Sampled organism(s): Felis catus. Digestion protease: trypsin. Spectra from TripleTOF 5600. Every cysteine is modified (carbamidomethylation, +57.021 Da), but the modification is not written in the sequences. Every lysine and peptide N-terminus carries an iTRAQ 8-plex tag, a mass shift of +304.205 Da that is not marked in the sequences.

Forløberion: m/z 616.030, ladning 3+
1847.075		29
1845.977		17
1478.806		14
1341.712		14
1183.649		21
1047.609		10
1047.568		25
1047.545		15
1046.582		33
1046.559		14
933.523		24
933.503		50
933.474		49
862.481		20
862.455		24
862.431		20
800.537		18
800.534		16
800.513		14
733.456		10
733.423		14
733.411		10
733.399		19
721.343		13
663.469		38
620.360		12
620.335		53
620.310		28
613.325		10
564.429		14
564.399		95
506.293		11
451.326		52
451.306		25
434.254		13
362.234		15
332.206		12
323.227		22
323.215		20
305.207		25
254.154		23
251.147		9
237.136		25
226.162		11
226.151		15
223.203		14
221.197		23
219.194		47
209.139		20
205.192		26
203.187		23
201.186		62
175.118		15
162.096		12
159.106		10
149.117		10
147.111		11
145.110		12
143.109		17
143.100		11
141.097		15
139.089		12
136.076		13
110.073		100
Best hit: GSGNLEAIHVIK (strong, 90%)
Modified residues: only the fixed ones
Share of listed intensity explained: 36%
Bonds covered: 10 of 11
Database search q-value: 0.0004
Organism: Felis catus
Order not fixed by the main ion series: S2-G3
Identified fragments: imm H at 110.073, y1++ at 226.162, b1 at 362.234, y1 at 451.326, b3 at 506.293, y2 at 564.399, b4 at 620.335, y3 at 663.469, b5 at 733.411, y4 at 800.534, b6 at 862.455, b7 at 933.503, b8 at 1046.582, b9 at 1183.649